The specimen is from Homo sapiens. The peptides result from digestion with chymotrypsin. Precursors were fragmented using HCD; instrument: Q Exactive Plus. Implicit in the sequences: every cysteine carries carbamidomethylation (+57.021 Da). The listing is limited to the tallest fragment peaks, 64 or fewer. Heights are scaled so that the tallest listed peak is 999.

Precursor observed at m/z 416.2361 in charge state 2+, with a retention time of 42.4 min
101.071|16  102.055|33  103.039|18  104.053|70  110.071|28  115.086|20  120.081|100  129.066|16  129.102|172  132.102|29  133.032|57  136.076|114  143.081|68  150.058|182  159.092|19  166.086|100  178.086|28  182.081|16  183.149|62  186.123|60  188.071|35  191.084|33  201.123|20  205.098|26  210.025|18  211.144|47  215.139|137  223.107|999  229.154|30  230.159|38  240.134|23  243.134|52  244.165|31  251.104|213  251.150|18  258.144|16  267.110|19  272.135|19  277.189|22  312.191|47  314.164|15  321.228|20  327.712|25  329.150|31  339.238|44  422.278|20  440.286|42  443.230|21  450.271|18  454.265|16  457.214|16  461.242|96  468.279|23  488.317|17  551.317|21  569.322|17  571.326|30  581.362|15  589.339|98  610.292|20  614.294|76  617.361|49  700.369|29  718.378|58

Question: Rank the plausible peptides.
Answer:
#1 LEKPITM, probability 0.99

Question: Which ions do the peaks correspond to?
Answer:
m/z 150.058: y1
m/z 251.104: y2
m/z 461.242: y4
m/z 589.339: y5
m/z 718.378: y6
m/z 243.134: b2
m/z 468.279: b4
m/z 581.362: b5
m/z 443.230: y4-H2O
m/z 571.326: y5-H2O
m/z 700.369: y6-H2O
m/z 450.271: b4-H2O
m/z 215.139: a2
m/z 440.286: a4
m/z 312.191: int. PIT
m/z 339.238: int. KPI
m/z 102.055: imm. E
m/z 104.053: imm. M

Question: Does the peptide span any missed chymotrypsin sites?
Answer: The number of missed sites is 1: after L1.

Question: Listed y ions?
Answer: y1, y2, y4, y5 and y6.